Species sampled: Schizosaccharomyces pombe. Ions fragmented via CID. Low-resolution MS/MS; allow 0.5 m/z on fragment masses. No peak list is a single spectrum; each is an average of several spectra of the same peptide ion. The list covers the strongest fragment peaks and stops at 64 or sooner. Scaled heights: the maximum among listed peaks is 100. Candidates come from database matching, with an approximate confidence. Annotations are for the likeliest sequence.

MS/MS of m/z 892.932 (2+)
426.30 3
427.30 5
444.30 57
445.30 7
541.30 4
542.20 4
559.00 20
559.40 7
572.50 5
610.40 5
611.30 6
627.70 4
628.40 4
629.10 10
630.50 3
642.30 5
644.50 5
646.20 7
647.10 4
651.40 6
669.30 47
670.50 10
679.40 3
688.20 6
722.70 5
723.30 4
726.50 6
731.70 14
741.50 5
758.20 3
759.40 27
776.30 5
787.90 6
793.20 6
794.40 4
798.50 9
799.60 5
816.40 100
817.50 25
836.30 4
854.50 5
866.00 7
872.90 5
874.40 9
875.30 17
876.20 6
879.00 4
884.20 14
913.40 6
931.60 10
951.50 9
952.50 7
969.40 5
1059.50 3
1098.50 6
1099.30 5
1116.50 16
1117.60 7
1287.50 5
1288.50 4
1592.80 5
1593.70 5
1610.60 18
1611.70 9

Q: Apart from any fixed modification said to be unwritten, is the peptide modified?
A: Yes: cyclisation to pyroglutamate on Q1.

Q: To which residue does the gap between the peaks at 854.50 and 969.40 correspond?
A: The gap equals 114.90 and corresponds to aspartate (D), which has a residue mass of 115.03.

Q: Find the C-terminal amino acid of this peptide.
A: Arginine (R)

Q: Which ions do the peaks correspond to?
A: 444.30 [y4], 816.40 [y7], 931.60 [y8], 1059.50 [y9], 559.00 [y10^2], 1287.50 [y12], 731.70 [y14^2], 787.90 [y15^2], 854.50 [b9], 969.40 [b10], 1610.60 [b16], 798.50 [y7-18], 913.40 [y8-18], 836.30 [b9-18], 951.50 [b10-18], 1592.80 [b16-18], 669.30 [y6 or b7], 1116.50 [y10 or b11], 884.20 [precursor-18^2], 445.30 [y4 13C], 799.60 [y7-18 13C], 817.50 [y7 13C], 1288.50 [y12 13C], 1611.70 [b16 13C]

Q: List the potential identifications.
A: Q[Gln->pyro-Glu]VISSGNGQDFPKPGDR 0.99

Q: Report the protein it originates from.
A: Peptidyl-prolyl cis-trans isomerase (fkh1, O42993), residues 6 to 22.

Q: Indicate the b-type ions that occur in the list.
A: b9, b10 and b16.

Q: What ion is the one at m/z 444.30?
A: m/z 444.30, ion y4, the last 4 residues (PGDR), charge 1+.

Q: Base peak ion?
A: The peak at m/z 816.40 belongs to y7, i.e. the last 7 residues (FPKPGDR), charge 1+.